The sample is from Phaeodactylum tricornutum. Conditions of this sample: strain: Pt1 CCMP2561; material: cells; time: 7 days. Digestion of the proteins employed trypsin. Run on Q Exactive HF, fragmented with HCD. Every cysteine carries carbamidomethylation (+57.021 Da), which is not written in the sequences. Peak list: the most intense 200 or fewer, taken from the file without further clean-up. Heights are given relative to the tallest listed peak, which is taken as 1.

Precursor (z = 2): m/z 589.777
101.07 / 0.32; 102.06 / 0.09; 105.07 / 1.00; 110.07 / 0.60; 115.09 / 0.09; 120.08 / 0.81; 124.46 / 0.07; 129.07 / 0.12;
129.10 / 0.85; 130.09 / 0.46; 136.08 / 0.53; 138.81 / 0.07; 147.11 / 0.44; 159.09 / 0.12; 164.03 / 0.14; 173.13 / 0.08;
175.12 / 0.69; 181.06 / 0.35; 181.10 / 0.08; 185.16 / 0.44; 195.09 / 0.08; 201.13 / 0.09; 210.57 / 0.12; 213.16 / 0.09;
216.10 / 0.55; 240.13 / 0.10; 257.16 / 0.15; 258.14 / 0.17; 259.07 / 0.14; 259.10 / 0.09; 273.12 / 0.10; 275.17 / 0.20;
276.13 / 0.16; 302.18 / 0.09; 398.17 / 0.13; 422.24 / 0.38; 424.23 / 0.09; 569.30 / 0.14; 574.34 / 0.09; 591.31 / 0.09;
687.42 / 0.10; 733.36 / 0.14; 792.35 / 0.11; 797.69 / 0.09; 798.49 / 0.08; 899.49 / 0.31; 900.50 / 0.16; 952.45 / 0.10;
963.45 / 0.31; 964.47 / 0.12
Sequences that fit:
1) SQGSSYFFQK | 0.99
Modifications: none | Formula: C54H75N13O17 | Calculated monoisotopic mass: 1177.5404 Da | Backbone bonds with an ion: 5 of 9 | Protein match: KOW domain-containing protein (PHATRDRAFT_17846, B7FQQ4) | Location: 133-142 | Organism: Phaeodactylum tricornutum
Assignments:
m/z 129.10: y(1)-H2O+
m/z 120.08: immonium F
m/z 216.10: b(2)+
m/z 136.08: immonium Y
m/z 130.09: y(1)-NH3+
m/z 147.11: y(1)+
m/z 422.24: y(3)+
m/z 101.07: immonium Q
m/z 963.45: y(8)+
m/z 275.17: y(2)+
m/z 258.14: y(2)-NH3+
m/z 257.16: y(2)-H2O+
m/z 398.17: int. SYF
m/z 273.12: b(3)+